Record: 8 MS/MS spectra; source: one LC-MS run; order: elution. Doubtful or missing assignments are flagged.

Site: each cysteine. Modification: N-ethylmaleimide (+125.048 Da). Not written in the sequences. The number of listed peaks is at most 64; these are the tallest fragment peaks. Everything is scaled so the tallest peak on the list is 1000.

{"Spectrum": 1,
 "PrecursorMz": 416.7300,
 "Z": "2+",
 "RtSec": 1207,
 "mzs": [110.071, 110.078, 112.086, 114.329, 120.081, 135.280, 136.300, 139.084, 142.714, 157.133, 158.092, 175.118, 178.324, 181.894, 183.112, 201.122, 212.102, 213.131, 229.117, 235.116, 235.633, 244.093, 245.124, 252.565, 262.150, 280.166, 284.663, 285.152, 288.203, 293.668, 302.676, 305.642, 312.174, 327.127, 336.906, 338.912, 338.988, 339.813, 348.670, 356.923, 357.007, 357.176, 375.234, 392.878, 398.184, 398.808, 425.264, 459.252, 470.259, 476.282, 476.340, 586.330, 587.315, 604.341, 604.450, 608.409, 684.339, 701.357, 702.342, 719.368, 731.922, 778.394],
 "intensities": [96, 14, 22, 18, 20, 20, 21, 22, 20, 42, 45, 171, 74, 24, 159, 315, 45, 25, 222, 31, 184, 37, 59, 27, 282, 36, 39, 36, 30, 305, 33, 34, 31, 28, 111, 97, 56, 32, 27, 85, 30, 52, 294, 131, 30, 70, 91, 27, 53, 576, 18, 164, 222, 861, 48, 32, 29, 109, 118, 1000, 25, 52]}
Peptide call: LDQTISR
Confidence: 0.95
Other candidates: none found
Fragment assignments: 175.118 = y1+ | 262.150 = y2+ | 375.234 = y3+ | 476.282 = y4+ | 604.341 = y5+ | 302.676 = y5++ | 719.368 = y6+ | 229.117 = b2+ | 357.176 = b3+ | 158.092 = y1-NH3+ | 245.124 = y2-NH3+ | 459.252 = y4-NH3+ | 586.330 = y5-H2O+ | 587.315 = y5-NH3+ | 293.668 = y5-H2O++ | 701.357 = y6-H2O+ | 702.342 = y6-NH3+ | 201.122 = a2+ | 244.093 = internal DQ | 112.086 = Imm-R-NH3

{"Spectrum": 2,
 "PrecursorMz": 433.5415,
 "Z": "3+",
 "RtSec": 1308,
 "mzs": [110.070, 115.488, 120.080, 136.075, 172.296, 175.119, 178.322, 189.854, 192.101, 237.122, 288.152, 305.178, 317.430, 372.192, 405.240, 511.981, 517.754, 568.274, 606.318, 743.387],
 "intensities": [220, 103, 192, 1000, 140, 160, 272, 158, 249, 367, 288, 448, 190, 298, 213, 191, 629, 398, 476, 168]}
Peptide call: YTGFSHGSTVSR
Confidence: 0.90
Other candidates: none found
Fragment assignments: 175.119 = y1+ | 606.318 = y6+ | 372.192 = y7++ | 517.754 = y10++ | 568.274 = y11++ | 237.122 = a2+ | 288.152 = internal STV | 110.070 = Imm-H | 120.080 = Imm-F | 136.075 = Imm-Y

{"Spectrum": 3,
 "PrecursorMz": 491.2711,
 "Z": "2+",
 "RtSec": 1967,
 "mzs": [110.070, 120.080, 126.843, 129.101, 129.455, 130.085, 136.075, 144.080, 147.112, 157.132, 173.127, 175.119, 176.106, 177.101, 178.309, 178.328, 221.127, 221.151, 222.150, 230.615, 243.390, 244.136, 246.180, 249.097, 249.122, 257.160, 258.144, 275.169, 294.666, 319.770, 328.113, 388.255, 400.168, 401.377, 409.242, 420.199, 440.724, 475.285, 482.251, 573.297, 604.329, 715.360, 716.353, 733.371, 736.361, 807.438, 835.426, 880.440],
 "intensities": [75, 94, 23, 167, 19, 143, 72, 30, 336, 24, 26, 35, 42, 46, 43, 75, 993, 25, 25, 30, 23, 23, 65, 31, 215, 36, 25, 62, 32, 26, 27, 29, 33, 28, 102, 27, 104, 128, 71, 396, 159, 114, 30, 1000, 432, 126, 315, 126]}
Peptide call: SRLTDYVK
Confidence: 0.50
Other candidates: none found
Fragment assignments: 147.112 = y1+ | 246.180 = y2+ | 409.242 = y3+ | 244.136 = b2+ | 573.297 = b5+ | 736.361 = b6+ | 835.426 = b7+ | 129.101 = y1-H2O+ | 130.085 = y1-NH3+ | 221.127 = b4-NH3++ | 136.075 = Imm-Y
Probably co-isolated: TFEESLQK, charge 2, m/z 491.25; its peaks: 249.122 = b2+ | 275.169 = y2+ | 388.255 = y3+ | 475.285 = y4+ | 604.329 = y5+ | 733.371 = y6+ | 880.440 = y7+

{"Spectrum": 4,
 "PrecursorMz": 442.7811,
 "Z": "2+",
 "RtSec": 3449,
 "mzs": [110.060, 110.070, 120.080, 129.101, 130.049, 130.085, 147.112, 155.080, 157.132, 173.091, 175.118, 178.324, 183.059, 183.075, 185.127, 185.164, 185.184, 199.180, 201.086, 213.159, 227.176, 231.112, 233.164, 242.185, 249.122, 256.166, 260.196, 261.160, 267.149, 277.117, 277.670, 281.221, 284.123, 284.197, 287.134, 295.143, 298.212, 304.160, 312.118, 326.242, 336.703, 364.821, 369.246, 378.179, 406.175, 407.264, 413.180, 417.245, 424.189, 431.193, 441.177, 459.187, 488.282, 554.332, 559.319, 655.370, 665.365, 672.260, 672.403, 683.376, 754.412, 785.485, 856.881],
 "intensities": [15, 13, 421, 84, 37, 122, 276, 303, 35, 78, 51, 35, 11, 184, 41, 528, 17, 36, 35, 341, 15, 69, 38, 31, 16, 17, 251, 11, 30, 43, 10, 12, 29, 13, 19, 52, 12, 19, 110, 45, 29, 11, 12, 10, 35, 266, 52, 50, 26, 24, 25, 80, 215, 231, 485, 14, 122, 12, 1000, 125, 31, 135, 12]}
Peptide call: VLLAALER
Confidence: 0.98
Other candidates: none found
Fragment assignments: 175.118 = y1+ | 304.160 = y2+ | 417.245 = y3+ | 488.282 = y4+ | 559.319 = y5+ | 672.403 = y6+ | 336.703 = y6++ | 785.485 = y7+ | 213.159 = b2+ | 326.242 = b3+ | 287.134 = y2-NH3+ | 655.370 = y6-NH3+ | 185.164 = a2+ | 157.132 = internal LA-CO | 185.127 = internal LA | 199.180 = internal LL-CO | 227.176 = internal LL | 256.166 = internal LAA | 298.212 = internal LLA | 369.246 = internal LLAA
Probably co-isolated: EAEFFLK, charge 2, m/z 442.23; its peaks: 147.112 = y1+ | 201.086 = b2+ | 260.196 = y2+ | 407.264 = y3+ | 554.332 = y4+ | 683.376 = y5+ | 754.412 = y6+

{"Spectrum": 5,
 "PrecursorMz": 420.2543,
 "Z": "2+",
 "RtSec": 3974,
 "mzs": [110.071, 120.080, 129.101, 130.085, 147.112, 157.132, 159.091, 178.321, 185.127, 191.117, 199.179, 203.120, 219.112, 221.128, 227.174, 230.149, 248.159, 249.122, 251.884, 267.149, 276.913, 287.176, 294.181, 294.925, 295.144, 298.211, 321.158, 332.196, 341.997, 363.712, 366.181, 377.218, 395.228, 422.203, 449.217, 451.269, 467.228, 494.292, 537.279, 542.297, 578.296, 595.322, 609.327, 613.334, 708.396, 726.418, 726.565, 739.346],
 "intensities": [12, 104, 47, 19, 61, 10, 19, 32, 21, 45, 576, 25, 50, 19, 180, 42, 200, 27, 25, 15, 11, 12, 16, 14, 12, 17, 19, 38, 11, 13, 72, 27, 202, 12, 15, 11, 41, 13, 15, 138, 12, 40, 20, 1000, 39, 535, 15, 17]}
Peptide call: ILAFFTK
Confidence: 0.95
Other candidates: none found
Fragment assignments: 147.112 = y1+ | 248.159 = y2+ | 395.228 = y3+ | 542.297 = y4+ | 613.334 = y5+ | 726.418 = y6+ | 363.712 = y6++ | 227.174 = b2+ | 298.211 = b3+ | 129.101 = y1-H2O+ | 130.085 = y1-NH3+ | 230.149 = y2-H2O+ | 377.218 = y3-H2O+ | 595.322 = y5-H2O+ | 708.396 = y6-H2O+ | 199.179 = a2+ | 157.132 = internal LA-CO | 185.127 = internal LA | 191.117 = internal AF-CO | 219.112 = internal AF | 221.128 = internal FT-CO | 249.122 = internal FT | 267.149 = internal FF-CO | 295.144 = internal FF | 332.196 = internal LAF | 366.181 = internal AFF | 467.228 = internal AFFT | 120.080 = Imm-F

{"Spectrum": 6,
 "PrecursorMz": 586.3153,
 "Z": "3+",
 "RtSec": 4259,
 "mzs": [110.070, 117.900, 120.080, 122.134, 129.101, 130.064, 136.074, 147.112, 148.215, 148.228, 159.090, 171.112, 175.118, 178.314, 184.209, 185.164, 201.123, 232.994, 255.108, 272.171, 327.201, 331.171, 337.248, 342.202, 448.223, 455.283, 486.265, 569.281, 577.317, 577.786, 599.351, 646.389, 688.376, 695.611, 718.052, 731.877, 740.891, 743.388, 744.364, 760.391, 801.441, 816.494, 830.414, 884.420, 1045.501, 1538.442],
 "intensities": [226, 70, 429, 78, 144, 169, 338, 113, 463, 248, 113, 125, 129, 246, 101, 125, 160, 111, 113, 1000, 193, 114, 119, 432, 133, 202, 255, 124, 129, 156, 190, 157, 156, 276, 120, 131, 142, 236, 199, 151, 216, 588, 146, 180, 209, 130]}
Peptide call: DRLTWASTNLLVDPR
Confidence: 0.98
Other candidates: none found
Fragment assignments: 175.118 = y1+ | 272.171 = y2+ | 599.351 = y5+ | 486.265 = b4+ | 743.388 = b6+ | 830.414 = b7+ | 1045.501 = b9+ | 255.108 = b2-NH3+ | 159.090 = Imm-W

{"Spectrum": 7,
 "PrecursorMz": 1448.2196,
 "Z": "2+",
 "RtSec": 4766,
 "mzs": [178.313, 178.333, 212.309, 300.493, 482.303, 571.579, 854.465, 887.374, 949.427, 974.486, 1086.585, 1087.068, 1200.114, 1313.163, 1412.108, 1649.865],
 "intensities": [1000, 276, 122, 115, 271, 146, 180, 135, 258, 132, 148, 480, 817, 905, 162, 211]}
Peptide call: AAEPEPEPQPEAPTEAVANLSLGDLPPR
Confidence: 0.60
Other candidates: none found
Fragment assignments: 482.303 = y4+ | 854.465 = y8+ | 1649.865 = y16+ | 949.427 = b9+

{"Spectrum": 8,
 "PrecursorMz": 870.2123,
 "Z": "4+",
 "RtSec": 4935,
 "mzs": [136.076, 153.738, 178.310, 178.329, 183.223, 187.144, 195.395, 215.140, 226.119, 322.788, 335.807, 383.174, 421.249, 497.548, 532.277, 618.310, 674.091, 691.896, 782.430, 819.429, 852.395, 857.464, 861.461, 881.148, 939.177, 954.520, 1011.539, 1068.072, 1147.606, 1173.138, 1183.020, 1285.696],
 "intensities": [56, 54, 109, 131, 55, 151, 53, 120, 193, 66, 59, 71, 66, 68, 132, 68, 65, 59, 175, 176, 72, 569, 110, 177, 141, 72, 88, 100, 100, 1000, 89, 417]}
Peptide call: TLYTALSSAPQPLIDTHLASLHSTLSQAVASQR
Confidence: 0.90
Other candidates: none found
Fragment assignments: 1147.606 = y11+ | 1011.539 = y19++ | 1068.072 = y20++ | 1173.138 = y22++ | 782.430 = y22+++ | 1285.696 = y24++ | 857.464 = y24+++ | 881.148 = y25+++ | 939.177 = y27+++ | 215.140 = b2+ | 532.277 = b5-H2O+ | 819.429 = b8-H2O+ | 187.144 = a2+ | 226.119 = internal PQ | 136.076 = Imm-Y

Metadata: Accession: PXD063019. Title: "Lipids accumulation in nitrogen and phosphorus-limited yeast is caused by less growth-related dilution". The study's record names Yarrowia lipolytica and Rhodotorula toruloides. Sample conditions: strain: IFO0880; material: cells; method: label-free data-dependent acquisition, Orbitrap Fusion Lumos. enzyme=trypsin. The technique used to fragment the peptides was HCD.